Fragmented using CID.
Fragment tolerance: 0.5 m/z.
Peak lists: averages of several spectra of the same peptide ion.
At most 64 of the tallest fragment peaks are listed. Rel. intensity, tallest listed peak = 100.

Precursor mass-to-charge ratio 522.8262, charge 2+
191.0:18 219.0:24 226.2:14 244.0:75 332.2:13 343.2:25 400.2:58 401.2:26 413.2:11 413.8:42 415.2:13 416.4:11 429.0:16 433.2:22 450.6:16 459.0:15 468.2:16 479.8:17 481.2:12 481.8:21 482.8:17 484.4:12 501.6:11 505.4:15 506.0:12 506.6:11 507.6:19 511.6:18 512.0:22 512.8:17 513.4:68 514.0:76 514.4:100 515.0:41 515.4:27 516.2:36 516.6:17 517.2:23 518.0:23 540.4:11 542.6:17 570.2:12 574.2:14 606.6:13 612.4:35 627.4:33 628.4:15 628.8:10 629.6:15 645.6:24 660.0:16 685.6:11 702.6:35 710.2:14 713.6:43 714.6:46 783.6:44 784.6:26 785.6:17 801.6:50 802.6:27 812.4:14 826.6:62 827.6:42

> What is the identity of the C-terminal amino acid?
Lysine, written K.

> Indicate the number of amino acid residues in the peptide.
The peptide has 10 residues.

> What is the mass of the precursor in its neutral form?
The m/z less the proton mass (1.00728), all multiplied by 2, is 1043.638 Da.

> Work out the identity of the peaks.
244.0 is y2 +PK, 343.2 is y3 +V, 400.2 is y4 +G, 513.4 is y5 +L, 612.4 is y6 +V, 713.6 is y7 +T, 826.6 is y8 +L, 413.8 is y8²⁺, 219.0 is b2 +AF, 332.2 is b3 +L, 433.2 is b4 +T, 645.6 is b6 +VL, 702.6 is b7 +G, 801.6 is b8 +V, 226.2 is y2-H2O, 415.2 is b4-H2O, 627.4 is b6-H2O, 514.0 is prec-H2O²⁺, 628.4 is b6-H2O 13C, 802.6 is b8 13C, 827.6 is y8 13C

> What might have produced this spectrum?
AFLTVLGVPK - firm